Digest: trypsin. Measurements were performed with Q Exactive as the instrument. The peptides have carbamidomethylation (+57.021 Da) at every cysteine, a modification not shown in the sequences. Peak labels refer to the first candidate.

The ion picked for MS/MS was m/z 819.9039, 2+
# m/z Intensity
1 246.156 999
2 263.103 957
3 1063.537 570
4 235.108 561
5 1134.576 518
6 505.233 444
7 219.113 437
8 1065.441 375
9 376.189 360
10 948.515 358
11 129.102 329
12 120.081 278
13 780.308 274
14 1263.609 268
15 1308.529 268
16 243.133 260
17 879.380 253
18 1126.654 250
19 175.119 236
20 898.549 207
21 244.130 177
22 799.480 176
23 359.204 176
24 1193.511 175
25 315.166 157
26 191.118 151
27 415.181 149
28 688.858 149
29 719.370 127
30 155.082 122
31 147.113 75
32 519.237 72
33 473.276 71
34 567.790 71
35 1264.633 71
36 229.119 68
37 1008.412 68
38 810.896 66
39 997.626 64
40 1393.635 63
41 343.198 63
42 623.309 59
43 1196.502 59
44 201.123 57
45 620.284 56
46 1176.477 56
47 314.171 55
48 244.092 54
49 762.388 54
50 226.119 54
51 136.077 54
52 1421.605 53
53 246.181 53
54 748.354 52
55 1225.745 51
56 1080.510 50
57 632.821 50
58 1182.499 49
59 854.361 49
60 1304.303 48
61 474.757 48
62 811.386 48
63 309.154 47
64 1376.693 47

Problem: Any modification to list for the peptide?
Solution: Yes, report deamidation on N6.

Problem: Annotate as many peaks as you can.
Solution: 175.119 is y1 +R | 246.156 is y2 +A | 719.370 is y7 | 948.515 is y9 +KT | 474.757 is y9++ | 1063.537 is y10 +N[Deamidated] | 1263.609 is y12 +EA | 1376.693 is y13 +L | 688.858 is y13++ | 762.388 is y14++ +F | 263.103 is b2 +DF | 376.189 is b3 +L | 505.233 is b4 +E | 1134.576 is b10 | 567.790 is b10++ | 1393.635 is b13 +GSD | 623.309 is y12-H2O++ | 235.108 is a2 | 810.896 is p-H2O++ | 811.386 is p-NH3++ | 243.133 is internal LE | 244.130 is internal N[Deamidated]K | 314.171 is internal LEA | 315.166 is internal AN[Deamidated]K | 120.081 is F immonium

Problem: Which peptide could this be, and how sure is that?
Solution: DFLEAN[Deamidated]KTTLGSDAR
Match probability: 0.99

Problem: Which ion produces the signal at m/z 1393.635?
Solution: At m/z 1393.635 the ion is b13, which denotes the first 13 residues (DFLEANKTTLGSD), charge 1+.

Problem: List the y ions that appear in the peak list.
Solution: y1, y2, y7, y9, y10, y12, y13 and y14.